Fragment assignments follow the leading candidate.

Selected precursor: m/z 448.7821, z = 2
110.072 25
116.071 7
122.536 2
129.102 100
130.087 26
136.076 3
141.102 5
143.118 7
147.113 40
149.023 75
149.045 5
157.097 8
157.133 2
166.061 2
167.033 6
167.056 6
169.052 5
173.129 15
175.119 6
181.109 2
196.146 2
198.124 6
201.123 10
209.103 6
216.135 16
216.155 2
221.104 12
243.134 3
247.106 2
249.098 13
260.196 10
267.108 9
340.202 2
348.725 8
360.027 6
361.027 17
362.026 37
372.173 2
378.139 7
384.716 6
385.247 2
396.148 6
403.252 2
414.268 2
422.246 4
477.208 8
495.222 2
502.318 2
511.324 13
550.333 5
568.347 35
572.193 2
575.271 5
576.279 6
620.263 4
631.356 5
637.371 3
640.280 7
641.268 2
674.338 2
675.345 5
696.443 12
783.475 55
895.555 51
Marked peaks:
y1 147.11
y2 260.20
y4 414.27
y5 511.32
y6 568.35
y7 696.44
y7²⁺ 348.73
y8 783.48
b2 201.12
b7 637.37
y1-H2O 129.10
y1-NH3 130.09
a2 173.13
Candidate sequences:
  ISKGPGPLK (very strong, 99%)
Formula: C41H73N11O11
Theoretical neutral mass: 895.5491 Da
Share of listed intensity explained: 43%
Cleavages seen: 7 of 8
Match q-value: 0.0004
Species: Bacillus subtilis
Measured neutral mass: 895.550 Da
Order not fixed by the main ion series: G6-P7

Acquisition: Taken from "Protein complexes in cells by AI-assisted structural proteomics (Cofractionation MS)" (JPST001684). The sample comes from Bacillus subtilis subsp. subtilis str. 168. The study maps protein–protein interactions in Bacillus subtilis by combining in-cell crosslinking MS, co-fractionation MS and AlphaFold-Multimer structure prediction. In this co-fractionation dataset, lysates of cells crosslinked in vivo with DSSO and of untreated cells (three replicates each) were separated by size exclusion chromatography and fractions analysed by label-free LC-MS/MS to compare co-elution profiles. Experimental condition: strain: 168. Cleavage enzyme: trypsin. Acquired on Q Exactive.